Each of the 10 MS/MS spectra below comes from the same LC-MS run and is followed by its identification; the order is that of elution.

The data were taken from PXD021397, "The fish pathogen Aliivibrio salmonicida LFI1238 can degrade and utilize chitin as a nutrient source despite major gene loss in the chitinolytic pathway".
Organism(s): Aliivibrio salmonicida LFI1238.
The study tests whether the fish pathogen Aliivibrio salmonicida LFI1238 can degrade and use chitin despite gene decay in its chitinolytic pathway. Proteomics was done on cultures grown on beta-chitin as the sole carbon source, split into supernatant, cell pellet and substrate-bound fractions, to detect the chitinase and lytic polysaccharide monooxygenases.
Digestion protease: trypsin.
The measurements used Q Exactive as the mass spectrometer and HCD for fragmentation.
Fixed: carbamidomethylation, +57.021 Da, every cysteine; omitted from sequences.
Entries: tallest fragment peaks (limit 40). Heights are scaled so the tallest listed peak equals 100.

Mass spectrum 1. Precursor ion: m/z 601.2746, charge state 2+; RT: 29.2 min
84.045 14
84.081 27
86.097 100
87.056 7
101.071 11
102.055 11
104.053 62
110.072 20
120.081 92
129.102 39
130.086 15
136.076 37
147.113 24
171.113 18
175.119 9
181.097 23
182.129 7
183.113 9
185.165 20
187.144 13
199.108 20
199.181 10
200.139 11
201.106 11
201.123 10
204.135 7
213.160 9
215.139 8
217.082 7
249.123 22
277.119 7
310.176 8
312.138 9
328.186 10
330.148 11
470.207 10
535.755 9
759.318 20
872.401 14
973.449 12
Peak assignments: [(147.113, "y1"), (310.176, "y2"), (470.207, "y3"), (759.318, "y6"), (872.401, "y7"), (973.449, "y8"), (535.755, "y9 2+"), (330.148, "b3"), (129.102, "y1-H2O"), (130.086, "y1-NH3"), (312.138, "b3-H2O"), (201.106, "a2"), (171.113, "int. PT-CO"), (181.097, "int. PT-H2O"), (183.113, "int. LS-H2O"), (187.144, "int. TL-CO"), (199.108, "int. PT"), (201.123, "int. LS"), (215.139, "int. TL"), (84.081, "imm(K-NH3)"), (86.097, "imm(L/I)"), (104.053, "imm(M)"), (136.076, "imm(Y)")]
Best match: MPTLSAMCYK [confident]
Matched intensity: 65%

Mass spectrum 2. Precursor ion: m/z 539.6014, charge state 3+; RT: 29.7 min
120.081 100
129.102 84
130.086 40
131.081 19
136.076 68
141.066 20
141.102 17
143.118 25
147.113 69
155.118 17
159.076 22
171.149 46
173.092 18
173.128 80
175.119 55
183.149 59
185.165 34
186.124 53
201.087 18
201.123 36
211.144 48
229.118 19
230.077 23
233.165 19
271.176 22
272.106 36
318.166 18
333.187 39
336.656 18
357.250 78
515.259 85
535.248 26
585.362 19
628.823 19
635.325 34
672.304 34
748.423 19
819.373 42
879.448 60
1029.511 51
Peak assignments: [(175.119, "y1"), (333.187, "y3"), (535.248, "y5"), (672.304, "y6"), (336.656, "y6 2+"), (819.373, "y7"), (1029.511, "y9"), (515.259, "y9 2+"), (628.823, "y12 2+"), (159.076, "b2"), (141.066, "b2-H2O"), (272.106, "b3-H2O"), (131.081, "a2"), (120.081, "imm(F)")]
Best match: GTMAGGLPLFHSDGTR [confident]
Matched intensity: 36%

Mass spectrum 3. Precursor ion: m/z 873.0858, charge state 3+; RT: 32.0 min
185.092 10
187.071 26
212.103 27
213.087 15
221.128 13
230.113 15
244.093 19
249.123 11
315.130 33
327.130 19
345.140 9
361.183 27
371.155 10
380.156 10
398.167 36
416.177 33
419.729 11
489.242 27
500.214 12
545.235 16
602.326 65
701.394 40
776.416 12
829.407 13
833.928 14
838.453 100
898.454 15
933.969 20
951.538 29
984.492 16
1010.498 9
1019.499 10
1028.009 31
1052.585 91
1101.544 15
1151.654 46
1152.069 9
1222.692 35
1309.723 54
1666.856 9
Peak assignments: [(361.183, "y3"), (489.242, "y4"), (602.326, "y5"), (701.394, "y6"), (838.453, "y7"), (419.729, "y7 2+"), (951.538, "y8"), (1052.585, "y9"), (1151.654, "y10"), (1222.692, "y11"), (1309.723, "y12"), (776.416, "y14 2+"), (1666.856, "y15"), (833.928, "y15 2+"), (898.454, "y16 2+"), (933.969, "y17 2+"), (984.492, "y18 2+"), (1028.009, "y19 2+"), (1101.544, "y20 2+"), (1152.069, "y21 2+"), (187.071, "b2"), (315.130, "b3"), (416.177, "b4"), (1019.499, "y19-NH3 2+"), (398.167, "b4-H2O"), (545.235, "b5-H2O"), (212.103, "int. QT-H2O"), (221.128, "int. TF-CO"), (230.113, "int. QT"), (244.093, "int. DQ"), (249.123, "int. TF"), (327.130, "int. DQT-H2O"), (345.140, "int. DQT")]
Best match: ADQTFSTAEDNQSAVTIHVLQGER [confident]
Matched intensity: 92%

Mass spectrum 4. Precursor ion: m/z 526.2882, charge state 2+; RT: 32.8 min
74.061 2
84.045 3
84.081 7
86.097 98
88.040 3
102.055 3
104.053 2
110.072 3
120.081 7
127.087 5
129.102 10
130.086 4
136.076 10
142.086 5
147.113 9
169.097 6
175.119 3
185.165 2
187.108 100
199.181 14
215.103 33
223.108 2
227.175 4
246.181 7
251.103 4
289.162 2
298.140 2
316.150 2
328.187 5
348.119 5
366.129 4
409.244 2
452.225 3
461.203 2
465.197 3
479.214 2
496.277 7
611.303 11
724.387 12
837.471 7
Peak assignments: [(147.113, "y1"), (246.181, "y2"), (409.244, "y3"), (496.277, "y4"), (611.303, "y5"), (724.387, "y6"), (837.471, "y7"), (215.103, "b2"), (328.187, "b3"), (129.102, "y1-H2O"), (130.086, "y1-NH3"), (88.040, "a1"), (187.108, "a2"), (199.181, "int. II-CO"), (223.108, "int. SY-CO"), (227.175, "int. II"), (251.103, "int. SY"), (298.140, "int. IDS-H2O"), (316.150, "int. IDS"), (348.119, "int. DSY-H2O"), (366.129, "int. DSY"), (465.197, "int. DSYV"), (479.214, "int. IDSY"), (84.081, "imm(K-NH3)"), (86.097, "imm(L/I)"), (136.076, "imm(Y)")]
Best match: DVIIDSYVK [confident]
Matched intensity: 88%

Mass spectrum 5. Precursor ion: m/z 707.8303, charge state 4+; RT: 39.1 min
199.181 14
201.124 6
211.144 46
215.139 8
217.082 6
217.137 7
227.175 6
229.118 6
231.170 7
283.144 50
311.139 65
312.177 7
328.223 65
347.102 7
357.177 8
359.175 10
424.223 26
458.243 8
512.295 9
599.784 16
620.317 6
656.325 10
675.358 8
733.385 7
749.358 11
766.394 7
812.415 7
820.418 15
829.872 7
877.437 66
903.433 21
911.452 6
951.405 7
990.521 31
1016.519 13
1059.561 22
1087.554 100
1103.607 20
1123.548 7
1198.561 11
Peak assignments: [(312.177, "y2"), (512.295, "y4"), (675.358, "y5"), (812.415, "y6"), (1198.561, "y10"), (599.784, "y10 2+"), (656.325, "y11 2+"), (749.358, "y13 2+"), (951.405, "y16 2+"), (359.175, "b3"), (458.243, "b4"), (217.137, "a2")]
Best match: IMNVLGDAIDECGEIGAEEHYSIHR [fairly confident]
Matched intensity: 15%

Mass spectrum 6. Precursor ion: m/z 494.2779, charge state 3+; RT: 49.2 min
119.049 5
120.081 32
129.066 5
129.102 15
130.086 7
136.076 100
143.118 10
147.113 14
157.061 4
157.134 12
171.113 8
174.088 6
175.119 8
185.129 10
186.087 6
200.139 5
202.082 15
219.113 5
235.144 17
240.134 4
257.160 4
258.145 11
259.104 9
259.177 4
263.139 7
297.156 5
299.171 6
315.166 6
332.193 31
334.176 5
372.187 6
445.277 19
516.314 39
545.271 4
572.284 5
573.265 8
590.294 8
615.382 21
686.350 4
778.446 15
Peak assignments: [(147.113, "y1"), (332.193, "y3"), (445.277, "y4"), (516.314, "y5"), (615.382, "y6"), (778.446, "y7"), (202.082, "b2"), (259.104, "b3"), (372.187, "b4"), (590.294, "b6"), (129.102, "y1-H2O"), (130.086, "y1-NH3"), (257.160, "y2-H2O"), (258.145, "y2-NH3"), (315.166, "y3-NH3"), (572.284, "b6-H2O"), (573.265, "b6-NH3"), (686.350, "b7-NH3"), (174.088, "a2"), (143.118, "int. GI-CO"), (157.134, "int. AI-CO"), (171.113, "int. GI"), (185.129, "int. AI"), (186.087, "int. GQ"), (219.113, "int. FA"), (235.144, "int. YV-CO"), (263.139, "int. YV"), (299.171, "int. IGQ"), (334.176, "int. YVA"), (120.081, "imm(F)"), (136.076, "imm(Y)")]
Best match: NSGIFAIYVAIGQK [confident]
Matched intensity: 91%

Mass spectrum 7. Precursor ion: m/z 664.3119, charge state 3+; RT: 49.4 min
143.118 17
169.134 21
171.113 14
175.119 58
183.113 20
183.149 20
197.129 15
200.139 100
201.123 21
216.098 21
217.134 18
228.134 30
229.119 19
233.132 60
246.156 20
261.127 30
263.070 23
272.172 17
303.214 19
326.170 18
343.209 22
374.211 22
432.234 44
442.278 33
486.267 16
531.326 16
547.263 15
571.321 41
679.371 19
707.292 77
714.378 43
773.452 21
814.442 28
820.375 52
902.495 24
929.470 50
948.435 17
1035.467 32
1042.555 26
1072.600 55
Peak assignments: [(175.119, "y1"), (246.156, "y2"), (432.234, "y3"), (547.263, "y4"), (707.292, "y5"), (820.375, "y6"), (948.435, "y7"), (1035.467, "y8"), (261.127, "b2"), (374.211, "b3"), (197.129, "b2-CH4SO"), (571.321, "b6-CH4SO"), (233.132, "a2"), (228.134, "int. IGG")]
Best match: M(+15.99)IIGGFSAYSQICDWAR [confident]
Matched intensity: 42%

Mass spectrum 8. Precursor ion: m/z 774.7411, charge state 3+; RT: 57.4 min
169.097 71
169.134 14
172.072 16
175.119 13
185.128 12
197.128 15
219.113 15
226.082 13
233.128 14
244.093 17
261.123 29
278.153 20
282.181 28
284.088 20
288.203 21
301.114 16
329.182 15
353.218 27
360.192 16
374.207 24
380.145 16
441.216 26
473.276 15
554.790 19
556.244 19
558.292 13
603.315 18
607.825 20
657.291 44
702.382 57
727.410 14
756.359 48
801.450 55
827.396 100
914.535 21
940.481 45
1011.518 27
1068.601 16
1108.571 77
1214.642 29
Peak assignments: [(278.153, "y2"), (441.216, "y3"), (556.244, "y4"), (657.291, "y5"), (756.359, "y6"), (827.396, "y7"), (940.481, "y8"), (1011.518, "y9"), (1108.571, "y10"), (554.790, "y10 2+"), (197.128, "b2"), (360.192, "b3"), (473.276, "b4"), (702.382, "b6"), (801.450, "b7"), (914.535, "b8"), (1214.642, "b11"), (261.123, "y2-NH3"), (169.134, "a2"), (169.097, "int. PA"), (172.072, "int. GN"), (185.128, "int. AI"), (226.082, "int. NE-H2O"), (244.093, "int. NE"), (282.181, "int. PAI"), (301.114, "int. GNE"), (329.182, "int. TQV"), (353.218, "int. PAIA"), (374.207, "int. PYI"), (380.145, "int. TDY"), (603.315, "int. PYITQ")]
Best match: VPYITQVLGNEPAIAVTDYMK [confident]
Matched intensity: 87%

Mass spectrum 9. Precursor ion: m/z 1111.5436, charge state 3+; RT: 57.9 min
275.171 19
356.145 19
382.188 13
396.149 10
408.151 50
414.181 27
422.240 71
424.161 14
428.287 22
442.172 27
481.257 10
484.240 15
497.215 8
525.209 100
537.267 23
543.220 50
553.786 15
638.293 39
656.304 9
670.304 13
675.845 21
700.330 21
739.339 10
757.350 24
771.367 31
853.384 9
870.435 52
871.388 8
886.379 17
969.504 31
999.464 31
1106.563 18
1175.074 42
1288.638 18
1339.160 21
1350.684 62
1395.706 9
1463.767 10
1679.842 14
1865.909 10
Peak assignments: [(275.171, "y3"), (422.240, "y4"), (537.267, "y5"), (700.330, "y6"), (771.367, "y7"), (870.435, "y8"), (969.504, "y9"), (1106.563, "y10"), (553.786, "y10 2+"), (1350.684, "y12"), (675.845, "y12 2+"), (1463.767, "y13"), (1679.842, "y15"), (1865.909, "y17"), (1175.074, "y21 2+"), (1288.638, "y24 2+"), (1339.160, "y25 2+"), (1395.706, "y26 2+"), (442.172, "b4"), (543.220, "b5"), (656.304, "b6"), (757.350, "b7"), (871.388, "b9"), (424.161, "b4-H2O"), (525.209, "b5-H2O"), (638.293, "b6-H2O"), (739.339, "b7-H2O"), (853.384, "b9-H2O"), (356.145, "int. PEE"), (382.188, "int. PFH"), (481.257, "int. PFHV"), (484.240, "int. PEEK"), (670.304, "int. PEEKAD")]
Best match: (-17.03)-QGSWTLTGGLPEEKADSELPFHVVAYDFGAK [confident]
Matched intensity: 84%

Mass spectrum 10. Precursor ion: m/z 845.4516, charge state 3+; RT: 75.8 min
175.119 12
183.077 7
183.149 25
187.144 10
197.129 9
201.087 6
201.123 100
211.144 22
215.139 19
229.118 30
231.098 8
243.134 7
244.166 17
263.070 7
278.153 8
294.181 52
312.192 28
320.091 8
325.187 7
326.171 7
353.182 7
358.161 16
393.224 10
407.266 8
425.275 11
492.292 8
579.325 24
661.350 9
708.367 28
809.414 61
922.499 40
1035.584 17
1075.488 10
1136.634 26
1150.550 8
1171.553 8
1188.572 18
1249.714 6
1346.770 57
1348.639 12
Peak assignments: [(175.119, "y1"), (393.224, "y3"), (492.292, "y4"), (579.325, "y5"), (708.367, "y6"), (809.414, "y7"), (922.499, "y8"), (1035.584, "y9"), (1136.634, "y10"), (1249.714, "y11"), (1346.770, "y12"), (1075.488, "b10"), (1188.572, "b11"), (1171.553, "b11-NH3"), (183.149, "int. IP-CO"), (187.144, "int. LT-CO"), (197.129, "int. LT-H2O"), (201.123, "int. LD-CO"), (211.144, "int. IP"), (215.139, "int. LT"), (229.118, "int. LD"), (231.098, "int. TE"), (263.070, "int. DM(+15.99)"), (294.181, "int. PLT-H2O"), (312.192, "int. PLT"), (320.091, "int. DM(+15.99)G"), (425.275, "int. IPLT")]
Best match: WTGINALDM(+15.99)GIPLTLITESVFAR [confident]
Matched intensity: 85%